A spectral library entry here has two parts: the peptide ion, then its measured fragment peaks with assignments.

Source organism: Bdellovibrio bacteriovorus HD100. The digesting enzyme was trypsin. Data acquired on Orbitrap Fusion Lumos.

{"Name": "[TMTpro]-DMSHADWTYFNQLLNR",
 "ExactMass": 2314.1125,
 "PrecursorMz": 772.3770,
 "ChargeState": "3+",
 "data": {"110.0709": [30, "imm H"],"175.1184": [5, "y1"],"226.8167": 5,"243.1078": [2, "int. NQ"],"272.1341": [3, "y2-17"],"289.1609": [4, "y2"],"324.1297": [4, "int. HAD"],"356.1923": [2, "int. NQL"],"365.1864": 4,"374.1918": 26,"379.1836": [12, "b4-18^2+"],"385.2180": [2, "y3-17"],"388.1891": [38, "b4^2+"],"390.1754": [2, "int. FNQ"],"402.2444": [7, "y3"],"409.7107": 3,"416.7309": 4,"420.2405": [13, "b1"],"423.7076": [17, "b5^2+"],"472.2159": [4, "b6-18^2+"],"480.7201": 6,"481.2209": [100, "b6^2+"],"509.7316": 3,"515.3285": [7, "y4"],"551.2468": 7,"551.2834": [8, "b2"],"552.2648": 4,"557.2493": 3,"560.2618": 15,"574.2608": [8, "b7^2+"],"602.7706": 5,"610.3182": [6, "a3"],"615.7787": [22, "b8-18^2+"],"620.3022": [12, "b3-18"],"624.7839": [9, "b8^2+"],"638.3126": [54, "b3"],"643.3870": [6, "y5"],"664.3643": 5,"706.3146": [3, "b9^2+"],"740.4033": [4, "y6-17"],"747.3754": [4, "a4"],"757.4298": [19, "y6"],"763.4319": 7,"775.3714": [8, "b4"],"800.2998": 2,"806.3148": 2,"832.4540": 6,"836.8723": [2, "b11^2+"],"846.4066": [3, "b5"],"850.4648": 4,"887.4710": [3, "y7-17"],"904.4969": [33, "y7"],"961.4346": [9, "b6"],"1050.5366": [3, "y8-17"],"1067.5598": [39, "y8"],"1101.4916": 3,"1124.5815": 3,"1151.5822": [3, "y9-17"],"1168.6071": [35, "y9"],"1337.6580": [2, "y10-17"],"1354.6863": [22, "y10"],"1452.6956": [2, "y11-17"],"1469.7128": [19, "y11"],"1540.7494": [12, "y12"]}}
Estimated probability: 99%

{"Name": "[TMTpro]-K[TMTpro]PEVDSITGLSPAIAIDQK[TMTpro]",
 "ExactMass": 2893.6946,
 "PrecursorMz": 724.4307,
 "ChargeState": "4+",
 "data": {"169.0969": [18, "int. PA"],"201.1232": [4, "int. SI"],"226.8139": 20,"226.8302": 18,"230.1708": 4,"240.1346": 4,"254.1863": 6,"256.1291": [7, "int. SPA"],"281.6789": [5, "y2-17^2+"],"282.1805": [12, "int. PAI"],"290.1916": [4, "y2^2+"],"305.2148": [5, "cleaved tag"],"341.1816": 4,"353.2183": [8, "int. PAIA"],"359.1918": [4, "int. SITG"],"369.2136": [3, "int. LSPA"],"369.2616": [11, "b1^2+"],"371.2296": 3,"388.2880": 6,"422.2501": 4,"440.2491": 3,"451.3201": [48, "y1"],"451.3590": 3,"453.9429": 5,"482.3080": [7, "b3^2+"],"487.6253": 13,"493.6278": 14,"506.6311": 8,"506.9640": 8,"531.8443": [7, "b4^2+"],"562.3507": [17, "y2-17"],"573.3382": 9,"579.3826": [30, "y2"],"579.6757": 8,"589.3577": [29, "b5^2+"],"623.8678": [11, "y9^2+"],"632.8723": [45, "b6^2+"],"675.4183": 10,"676.4004": [6, "y3-18"],"680.4130": [11, "y10^2+"],"689.4141": [40, "b7^2+"],"694.4045": [77, "y3"],"737.5157": [13, "b1"],"739.9381": [41, "b8^2+"],"759.4434": [16, "y12^2+"],"767.9474": 8,"768.4489": [100, "b9^2+"],"807.4891": [28, "y4"],"810.9941": 20,"824.9906": [59, "b10^2+"],"859.5009": [49, "y14^2+"],"868.5068": [78, "b11^2+"],"878.5253": [20, "y5"],"908.0297": [2, "b12-18^2+"],"917.5390": 3,"943.5487": [3, "b13-18^2+"],"945.4954": 3,"952.5546": [20, "b13^2+"],"991.6091": [3, "y6"],"999.5035": 2,"1159.7001": [4, "y8"],"1293.6858": 3,"1377.8004": 2,"1478.8721": [3, "b8"]}}
Estimated probability: 99%

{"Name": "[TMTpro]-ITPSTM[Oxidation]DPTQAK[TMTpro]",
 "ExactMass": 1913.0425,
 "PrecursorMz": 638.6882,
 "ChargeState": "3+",
 "data": {"226.8120": 26,"226.8272": 91,"230.1703": 38,"233.1804": 9,"270.1450": 12,"272.1727": 11,"305.2141": [30, "cleaved tag"],"321.2091": 35,"323.2262": 9,"327.1654": [10, "int. PTQ"],"332.1047": 8,"386.0814": 8,"388.2875": 14,"390.3015": [15, "a1"],"397.2025": 8,"418.2986": [38, "b1"],"424.7617": [16, "y5^2+"],"451.3203": [99, "y1"],"468.2783": 27,"508.3428": 12,"519.3467": [76, "b2"],"522.3567": [69, "y2"],"548.2028": [14, "int. PSTM[Oxidation]D"],"566.3058": 13,"568.3126": 50,"585.7914": 29,"597.3209": 27,"606.8475": 30,"633.3871": [16, "y3-17"],"650.4129": [25, "y3"],"663.3738": 10,"671.4052": 11,"681.3893": 62,"685.4216": [12, "b4-18"],"703.4316": [17, "b4"],"745.3887": 14,"792.4193": 20,"804.4735": [16, "b5"],"805.5657": 9,"810.4323": 26,"848.5165": [17, "y5"],"929.4329": 11,"972.5861": 11,"973.4911": 13,"1002.5437": [29, "b7-64"],"1048.5485": 10,"1066.5406": [22, "b7"],"1099.5482": 9,"1115.6117": 28,"1116.5640": 100,"1119.6293": 20,"1120.5865": 35,"1121.6219": 26,"1122.5768": 75,"1156.0234": 10}}
Estimated probability: 99%

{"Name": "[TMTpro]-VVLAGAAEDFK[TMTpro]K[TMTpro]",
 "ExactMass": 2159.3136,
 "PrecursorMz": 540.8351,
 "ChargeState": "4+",
 "data": {"200.1028": [7, "int. AGA"],"201.0871": [7, "int. AE"],"226.8219": 10,"230.1702": 6,"233.1803": 2,"235.1074": 3,"242.1496": [3, "int. LAG"],"245.0762": [3, "int. ED"],"305.2142": [16, "cleaved tag"],"308.7210": 13,"316.1131": [6, "int. AED"],"344.2396": 36,"372.7504": 28,"376.2879": [10, "a1"],"388.2875": 15,"404.2826": [43, "b1"],"408.2692": 4,"418.2988": 3,"441.8136": 3,"442.3143": [31, "y2^2+"],"451.3198": [42, "y1"],"475.3555": [4, "a2"],"502.3469": 6,"503.3509": [100, "b2"],"515.3483": 4,"515.8486": [38, "y3^2+"],"572.8624": 6,"573.3619": [53, "y4^2+"],"588.4402": [5, "a3"],"615.4313": 5,"616.4349": [94, "b3"],"628.8787": [12, "y5-18^2+"],"637.8832": [45, "y5^2+"],"673.4013": [31, "y6^2+"],"687.4717": [20, "b4"],"695.4032": [5, "int. DFK[TMTpro]"],"708.9200": [5, "y7^2+"],"709.4203": [5, "y7^2+ M+1"],"726.4949": 3,"737.4310": [15, "y8^2+"],"743.4909": 4,"744.4933": [64, "b5"],"772.9484": [7, "y9^2+"],"815.5308": [18, "b6"],"837.4789": 4,"870.5507": 3,"871.5558": 4,"875.5705": 3,"886.5659": [4, "b7"],"984.5839": 5,"986.5827": 4,"987.5884": 4,"990.5966": 4,"1097.6158": 1,"1113.6226": 5,"1115.6215": 4,"1116.6367": 5,"1118.6357": 4,"1119.6436": 4,"1184.6627": 4,"1187.6642": 4,"1312.7228": 3,"1314.7249": 3,"1318.7382": 2}}
Estimated probability: 99%